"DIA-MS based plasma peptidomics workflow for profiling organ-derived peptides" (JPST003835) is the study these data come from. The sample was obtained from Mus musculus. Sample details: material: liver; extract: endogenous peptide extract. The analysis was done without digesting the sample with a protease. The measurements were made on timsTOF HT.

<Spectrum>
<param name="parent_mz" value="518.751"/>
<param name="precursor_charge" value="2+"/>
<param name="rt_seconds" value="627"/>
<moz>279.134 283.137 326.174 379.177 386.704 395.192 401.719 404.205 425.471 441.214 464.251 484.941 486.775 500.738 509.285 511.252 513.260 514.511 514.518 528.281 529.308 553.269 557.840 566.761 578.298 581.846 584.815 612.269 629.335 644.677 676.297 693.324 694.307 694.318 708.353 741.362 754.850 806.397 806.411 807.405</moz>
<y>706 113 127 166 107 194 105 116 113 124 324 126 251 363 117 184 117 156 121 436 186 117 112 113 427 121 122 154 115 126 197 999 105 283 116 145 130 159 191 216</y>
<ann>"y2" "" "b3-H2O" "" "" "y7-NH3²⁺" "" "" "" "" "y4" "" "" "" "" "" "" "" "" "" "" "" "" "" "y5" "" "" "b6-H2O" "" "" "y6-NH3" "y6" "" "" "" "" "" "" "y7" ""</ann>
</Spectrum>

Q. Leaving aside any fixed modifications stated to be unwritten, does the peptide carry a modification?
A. None to report.

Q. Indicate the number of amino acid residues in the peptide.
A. Residues: 9.

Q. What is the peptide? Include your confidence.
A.
* ETLDNGKPY, confident

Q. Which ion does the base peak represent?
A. Ion: y6. m/z: 693.324. Corresponds to the last 6 residues (DNGKPY), charge 1+.

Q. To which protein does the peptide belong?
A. Aldehyde dehydrogenase, mitochondrial (Aldh2, P47738), residues 125 to 133.

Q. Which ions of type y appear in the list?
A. y2, y4, y5, y6 and y7.

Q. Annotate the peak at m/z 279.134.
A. m/z 279.134 is identified as y2, representing the last 2 residues (PY), charge 1+.